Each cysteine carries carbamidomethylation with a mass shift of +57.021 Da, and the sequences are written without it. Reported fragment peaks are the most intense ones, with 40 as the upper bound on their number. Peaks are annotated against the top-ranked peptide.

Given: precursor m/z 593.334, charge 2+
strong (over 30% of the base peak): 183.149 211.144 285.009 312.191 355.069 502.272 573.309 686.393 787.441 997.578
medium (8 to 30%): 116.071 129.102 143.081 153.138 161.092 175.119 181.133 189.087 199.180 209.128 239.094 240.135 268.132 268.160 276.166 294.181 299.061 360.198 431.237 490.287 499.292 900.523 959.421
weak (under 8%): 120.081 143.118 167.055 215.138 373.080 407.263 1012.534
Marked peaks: 143.081 is internal AA; 161.092 is a2; 175.119 is y1; 183.149 is internal PL-CO; 189.087 is b2; 211.144 is internal PL; 215.138 is internal LT; 268.132 is b3-H2O; 294.181 is internal TPL-H2O; 312.191 is internal TPL; 360.198 is y3; 431.237 is y4; 490.287 is y10-H2O²⁺; 499.292 is y10²⁺; 502.272 is y5; 573.309 is y6; 686.393 is y7; 787.441 is y8; 900.523 is y9; 997.578 is y10
Assignment: STPLTLAAAANR
How sure: 99%
Mods: none; Calculated monoisotopic mass: 1184.6513 Da; Share of listed intensity explained: 67%; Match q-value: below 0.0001; Neutral mass: 1184.653 Da; Residues whose order the peaks leave open: S1-T2, A10-N11

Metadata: Proteolysis: trypsin. Fragmentation was carried out by HCD, with Q Exactive as the instrument.